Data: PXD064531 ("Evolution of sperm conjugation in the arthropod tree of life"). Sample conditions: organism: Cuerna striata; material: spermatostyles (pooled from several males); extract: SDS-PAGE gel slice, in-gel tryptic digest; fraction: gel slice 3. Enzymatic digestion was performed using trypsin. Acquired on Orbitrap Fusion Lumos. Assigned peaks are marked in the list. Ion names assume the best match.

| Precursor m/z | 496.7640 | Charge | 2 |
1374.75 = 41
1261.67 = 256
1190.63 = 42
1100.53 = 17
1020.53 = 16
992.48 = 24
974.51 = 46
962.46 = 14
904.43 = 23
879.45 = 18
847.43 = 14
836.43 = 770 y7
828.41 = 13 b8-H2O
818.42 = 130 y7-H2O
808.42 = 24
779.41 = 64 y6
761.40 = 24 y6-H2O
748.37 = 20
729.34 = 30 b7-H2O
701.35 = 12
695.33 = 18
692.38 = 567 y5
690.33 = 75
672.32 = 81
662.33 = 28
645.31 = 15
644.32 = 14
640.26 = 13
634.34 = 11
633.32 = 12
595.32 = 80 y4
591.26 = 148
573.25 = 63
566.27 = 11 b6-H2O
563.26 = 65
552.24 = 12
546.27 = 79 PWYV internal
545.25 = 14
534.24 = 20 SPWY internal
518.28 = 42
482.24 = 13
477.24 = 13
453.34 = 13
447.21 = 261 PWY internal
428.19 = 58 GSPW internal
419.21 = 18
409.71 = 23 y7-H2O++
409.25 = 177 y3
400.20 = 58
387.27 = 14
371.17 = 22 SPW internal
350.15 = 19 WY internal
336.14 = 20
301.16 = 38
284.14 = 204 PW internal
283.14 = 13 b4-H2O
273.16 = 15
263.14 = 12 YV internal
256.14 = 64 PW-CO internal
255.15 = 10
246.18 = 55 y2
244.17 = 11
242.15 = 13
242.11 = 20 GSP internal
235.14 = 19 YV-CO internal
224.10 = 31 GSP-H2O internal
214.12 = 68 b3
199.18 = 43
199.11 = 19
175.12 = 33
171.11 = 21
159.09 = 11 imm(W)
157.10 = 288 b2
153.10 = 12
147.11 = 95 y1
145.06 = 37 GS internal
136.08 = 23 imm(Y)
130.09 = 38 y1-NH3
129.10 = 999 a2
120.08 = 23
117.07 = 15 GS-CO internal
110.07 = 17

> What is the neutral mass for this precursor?
The expression (m/z − 1.00728) × 2 evaluates to 991.513 Da.

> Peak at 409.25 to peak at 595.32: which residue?
The gap amounts to 186.07; the matching residue is tryptophan (W) at residue mass 186.08.

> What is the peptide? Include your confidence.
GVGSPWYVK - firm, 99%
Likely interfering peptide: IIAGIVNYERPSR/3 at m/z 496.62, with y1 = 175.12, y8 = 1020.53, y10 = 1190.63, y11 = 1261.67, y12 = 1374.75